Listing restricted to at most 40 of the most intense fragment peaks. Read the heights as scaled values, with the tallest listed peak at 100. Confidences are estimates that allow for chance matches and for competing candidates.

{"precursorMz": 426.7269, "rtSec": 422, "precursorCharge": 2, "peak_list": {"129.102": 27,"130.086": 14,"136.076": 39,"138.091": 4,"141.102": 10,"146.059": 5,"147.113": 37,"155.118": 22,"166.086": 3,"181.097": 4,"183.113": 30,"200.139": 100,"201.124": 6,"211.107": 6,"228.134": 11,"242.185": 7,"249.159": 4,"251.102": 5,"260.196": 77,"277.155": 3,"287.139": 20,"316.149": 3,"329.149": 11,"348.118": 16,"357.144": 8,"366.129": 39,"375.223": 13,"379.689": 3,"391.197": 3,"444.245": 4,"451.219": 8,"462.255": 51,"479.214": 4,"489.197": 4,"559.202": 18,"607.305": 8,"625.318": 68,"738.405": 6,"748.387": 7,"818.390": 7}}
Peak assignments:
147.11  y1+ +K
260.20  y2+ +L
375.22  y3+ +D
462.26  y4+ +S
625.32  y5+ +Y
738.41  y6+ +L
228.13  b2+ +NL
391.20  b3+ +Y
129.10  y1-H2O+
130.09  y1-NH3+
242.19  y2-H2O+
444.25  y4-H2O+
607.31  y5-H2O+
211.11  b2-NH3+
200.14  a2+
249.16  internal LY-CO
251.10  internal YS
277.16  internal LY
316.15  internal SDL
348.12  internal YSD-H2O
366.13  internal YSD
479.21  internal LYSD
136.08  imm Y
Call: NLYSDLK 99%
Mods: none
Error: +0.4 ppm
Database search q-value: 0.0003
Precursor neutral mass: 851.439 Da
Order not fixed by the main ion series: none

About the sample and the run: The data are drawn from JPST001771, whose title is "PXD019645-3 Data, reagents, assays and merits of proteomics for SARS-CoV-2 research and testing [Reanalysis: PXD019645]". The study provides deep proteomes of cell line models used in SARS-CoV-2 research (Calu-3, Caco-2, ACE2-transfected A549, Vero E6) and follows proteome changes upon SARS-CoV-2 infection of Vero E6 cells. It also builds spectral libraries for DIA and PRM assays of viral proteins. Recorded for this sample: material: cells. Proteins were digested with trypsin. Analysis was carried out on Orbitrap Fusion Lumos.